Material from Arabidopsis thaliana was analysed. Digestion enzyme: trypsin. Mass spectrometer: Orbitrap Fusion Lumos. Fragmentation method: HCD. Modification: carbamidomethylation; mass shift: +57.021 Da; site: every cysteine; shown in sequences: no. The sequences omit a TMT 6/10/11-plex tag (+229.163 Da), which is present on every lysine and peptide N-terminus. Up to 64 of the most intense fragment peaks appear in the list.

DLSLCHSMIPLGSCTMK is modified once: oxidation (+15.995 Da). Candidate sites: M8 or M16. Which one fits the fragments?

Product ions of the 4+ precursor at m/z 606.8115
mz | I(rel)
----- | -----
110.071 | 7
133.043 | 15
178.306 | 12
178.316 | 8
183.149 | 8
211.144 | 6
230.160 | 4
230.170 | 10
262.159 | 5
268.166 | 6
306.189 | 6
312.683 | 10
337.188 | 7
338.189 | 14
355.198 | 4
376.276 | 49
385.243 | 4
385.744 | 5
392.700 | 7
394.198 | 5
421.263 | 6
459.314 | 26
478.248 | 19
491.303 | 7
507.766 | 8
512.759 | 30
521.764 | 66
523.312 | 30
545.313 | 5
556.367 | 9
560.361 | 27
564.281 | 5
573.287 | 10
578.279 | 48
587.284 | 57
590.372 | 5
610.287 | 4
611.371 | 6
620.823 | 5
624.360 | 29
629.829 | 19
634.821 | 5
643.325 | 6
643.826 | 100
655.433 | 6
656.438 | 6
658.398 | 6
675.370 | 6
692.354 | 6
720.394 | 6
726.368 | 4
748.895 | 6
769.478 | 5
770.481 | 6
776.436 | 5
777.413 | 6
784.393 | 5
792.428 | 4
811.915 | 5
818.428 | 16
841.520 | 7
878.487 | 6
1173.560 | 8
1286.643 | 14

The modification must be on M16, not on M8, to fit y2 at 523.312, b8^2 at 587.284 and b9^2 at 643.826. The modification is assigned to M16: DLSLCHSMIPLGSCTM(ox)K.

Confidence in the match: 99%
Peak annotations: 110.071 = imm(H); 133.043 = imm(C(cam)); 183.149 = internal IP-CO; 211.144 = internal IP; 230.160 = y2-CH4SO^2; 230.170 = intact tag; 262.159 = y2^2; 268.166 = internal PLG; 312.683 = y3^2; 355.198 = internal PLGS; 376.276 = y1; 392.700 = y4^2; 459.314 = y2-CH4SO; 478.248 = b6^2; 512.759 = b7-H2O^2; 521.764 = b7^2; 523.312 = y2; 545.313 = b3; 560.361 = y3-CH4SO; 578.279 = b8-H2O^2; 587.284 = b8^2; 624.360 = y3; 634.821 = b9-H2O^2; 643.826 = b9^2; 658.398 = b4; 692.354 = b10^2; 720.394 = y4-CH4SO; 726.368 = y11-H2O^2; 748.895 = b11^2; 777.413 = b12^2; 784.393 = y4; 811.915 = b13-H2O^2; 818.428 = b5; 1173.560 = b8; 1286.643 = b9